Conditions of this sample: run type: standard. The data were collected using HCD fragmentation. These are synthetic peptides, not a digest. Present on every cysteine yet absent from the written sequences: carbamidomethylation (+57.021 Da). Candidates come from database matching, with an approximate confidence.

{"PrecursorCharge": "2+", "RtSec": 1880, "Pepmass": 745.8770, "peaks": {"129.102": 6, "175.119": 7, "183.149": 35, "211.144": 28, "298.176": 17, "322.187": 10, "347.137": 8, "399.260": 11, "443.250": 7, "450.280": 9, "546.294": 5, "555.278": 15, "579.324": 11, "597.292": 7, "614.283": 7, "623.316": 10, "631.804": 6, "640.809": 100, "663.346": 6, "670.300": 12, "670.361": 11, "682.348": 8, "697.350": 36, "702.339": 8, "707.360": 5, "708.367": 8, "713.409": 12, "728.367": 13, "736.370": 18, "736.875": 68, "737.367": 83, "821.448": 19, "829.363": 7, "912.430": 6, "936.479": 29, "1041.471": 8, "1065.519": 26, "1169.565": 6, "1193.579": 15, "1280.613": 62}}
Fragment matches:
* 175.12 = y1 +R
* 322.19 = y2 +F
* 450.28 = y3 +K
* 579.32 = y4 +E
* 708.37 = y5 +E
* 821.45 = y6 +L
* 936.48 = y7 +D
* 1065.52 = y8 +E
* 1193.58 = y9 +Q
* 597.29 = y9²⁺
* 1280.61 = y10 +S
* 640.81 = y10²⁺
* 697.35 = y11²⁺ +L
* 211.14 = b2 +PL
* 298.18 = b3 +S
* 555.28 = b5 +QE
* 670.30 = b6 +D
* 912.43 = b8 +LE
* 1041.47 = b9 +E
* 1169.57 = b10 +K
* 631.80 = y10-H2O²⁺
* 183.15 = a2
* 736.88 = parent-H2O²⁺
* 737.37 = parent-NH3²⁺
Matches:
#1 PLSQEDLEEKFR [confident, 99%]
Modifications: none; Formula: C65H103N17O23; Error: -1.2 ppm; Precursor neutral mass: 1489.739 Da; Residues the ladder does not order: none